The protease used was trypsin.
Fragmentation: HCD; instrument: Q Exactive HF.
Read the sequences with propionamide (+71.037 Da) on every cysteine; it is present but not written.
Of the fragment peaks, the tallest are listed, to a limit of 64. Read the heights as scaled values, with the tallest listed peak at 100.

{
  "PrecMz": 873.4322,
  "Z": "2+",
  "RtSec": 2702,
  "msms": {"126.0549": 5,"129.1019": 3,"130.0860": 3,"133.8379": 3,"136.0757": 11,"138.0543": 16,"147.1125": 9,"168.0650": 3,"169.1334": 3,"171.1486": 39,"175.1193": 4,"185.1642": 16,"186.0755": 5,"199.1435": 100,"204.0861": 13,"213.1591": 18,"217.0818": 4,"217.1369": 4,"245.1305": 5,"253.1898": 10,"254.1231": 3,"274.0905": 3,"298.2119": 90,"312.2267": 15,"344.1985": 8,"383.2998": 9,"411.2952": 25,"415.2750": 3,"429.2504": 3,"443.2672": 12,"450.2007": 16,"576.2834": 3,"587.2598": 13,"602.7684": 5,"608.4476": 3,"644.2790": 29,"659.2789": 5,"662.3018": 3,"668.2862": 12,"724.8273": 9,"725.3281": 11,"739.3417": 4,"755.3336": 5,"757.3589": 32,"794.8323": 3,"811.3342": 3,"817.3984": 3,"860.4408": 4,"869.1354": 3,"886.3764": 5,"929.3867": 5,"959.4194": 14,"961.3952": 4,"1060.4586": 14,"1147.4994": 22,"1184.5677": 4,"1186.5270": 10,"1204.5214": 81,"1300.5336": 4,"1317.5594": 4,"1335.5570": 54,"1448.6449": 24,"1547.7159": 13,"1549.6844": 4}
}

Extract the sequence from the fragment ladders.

For the precursor at m/z 873.4322 in charge state 2+, the neutral mass is 1744.850 Da.

The y series is read from the C-terminus and starts from water plus a proton (19.018):
y1 147.1125: +128.0947 = K
y3 450.2007: +303.0882 = a gap consistent with C(+71.04) + E
y4 587.2598: +137.0591 = H
y5 644.2790: +57.0192 = G
y6 757.3589: +113.0799 = L/I
y8 959.4194: +202.0605 = a gap consistent with A + M, or D + S
y10 1147.4994: +188.0800 = a gap consistent with G + M, or S + T
y11 1204.5214: +57.0220 = G
y12 1335.5570: +131.0356 = M
y13 1448.6449: +113.0879 = L/I
y14 1547.7159: +99.0710 = V
Difference between MH+ and the last y ion: 198.14 = a mass that would fit V + V

We read the b series from the N-terminus, starting from a proton (1.007):
b2 199.1435: +198.1362 = a mass that would fit V + V
b3 298.2119: +99.0684 = V
b4 411.2952: +113.0833 = L/I

So far the sequence reads (198.1362 Da)VLMG(188.0800 Da)(202.0605 Da)LGH(303.0882 Da)K, with masses in place of the unread parts. Each L may be isoleucine.

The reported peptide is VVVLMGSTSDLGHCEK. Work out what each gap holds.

The gap of 198.1362 is VV, calculated 198.137.
The gap of 188.0800 is ST, calculated 188.080.
The gap of 202.0605 is SD, calculated 202.059.
The gap of 303.0882 is C[Propionamide]E, calculated 303.089.
The whole peptide comes to 1744.849 Da, against 1744.850 measured.

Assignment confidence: confident
What each peak is: {"y_1": 147.1125, "y_3": 450.2007, "y_4": 587.2598, "y_5": 644.2790, "y_6": 757.3589, "y_8": 959.4194, "y_10": 1147.4994, "y_11": 1204.5214, "y_11++": 602.7684, "y_12": 1335.5570, "y_12++": 668.2862, "y_13": 1448.6449, "y_13++": 724.8273, "y_14": 1547.7159, "b_2": 199.1435, "b_3": 298.2119, "b_4": 411.2952, "y_1-H2O": 129.1019, "y_1-NH3": 130.0860, "y_12-H2O": 1317.5594, "y_12-H2O++": 659.2789, "a_2": 171.1486, "a_4": 383.2998, "VL-CO internal": 185.1642, "VL internal": 213.1591, "LM-CO internal": 217.1369, "LM internal": 245.1305, "VVL internal": 312.2267, "VLM internal": 344.1985, "VVLM internal": 443.2672, "y_13++ M+1": 725.3281}